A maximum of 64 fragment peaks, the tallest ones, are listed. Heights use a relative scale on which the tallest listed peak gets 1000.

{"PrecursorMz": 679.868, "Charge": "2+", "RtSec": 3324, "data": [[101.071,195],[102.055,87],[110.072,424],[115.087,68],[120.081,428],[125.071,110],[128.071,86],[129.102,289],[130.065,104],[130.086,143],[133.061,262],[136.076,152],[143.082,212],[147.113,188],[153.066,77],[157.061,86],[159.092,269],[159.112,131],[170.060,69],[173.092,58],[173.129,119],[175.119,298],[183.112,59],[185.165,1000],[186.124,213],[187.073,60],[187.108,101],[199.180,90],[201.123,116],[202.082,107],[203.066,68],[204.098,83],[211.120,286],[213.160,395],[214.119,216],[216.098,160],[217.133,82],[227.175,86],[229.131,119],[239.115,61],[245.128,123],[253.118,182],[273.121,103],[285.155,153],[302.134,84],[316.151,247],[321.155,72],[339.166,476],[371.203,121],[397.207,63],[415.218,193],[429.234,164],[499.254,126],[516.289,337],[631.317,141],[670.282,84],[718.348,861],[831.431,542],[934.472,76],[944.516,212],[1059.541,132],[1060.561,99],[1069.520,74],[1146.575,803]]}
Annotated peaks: 175.12 y1, 516.29 y4, 631.32 y5, 718.35 y6, 831.43 y7, 944.52 y8, 1059.54 y9, 1146.58 y10, 213.16 b2, 415.22 b4, 371.20 y3-NH3, 397.21 b4-H2O, 185.17 a2, 159.11 int(VS-CO), 173.13 int(IS-CO), 183.11 int(IS-H2O), 186.12 int(NV-CO), 187.11 int(VS), 199.18 int(LI-CO), 201.12 int(IS), 203.07 int(SD), 214.12 int(NV), 227.18 int(LI), 302.13 int(VSD), 316.15 int(SDL), 429.23 int(SDLI), 101.07 imm Q
Matches:
  LVSDLISDQNVR [99%]
Chemical formula: C57H99N17O21 | Calculated mass: 1357.7201 Da | Share of listed intensity explained: 55% | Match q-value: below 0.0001 | Protein: Kinesin like protein 67a (Klp67A, P91945) | Protein positions: 716-727 | Species: Drosophila melanogaster

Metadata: The sample analysed here came from Drosophila melanogaster. Cleavage enzyme: trypsin. The mass spectrometer used was Q Exactive, with HCD as the fragmentation method.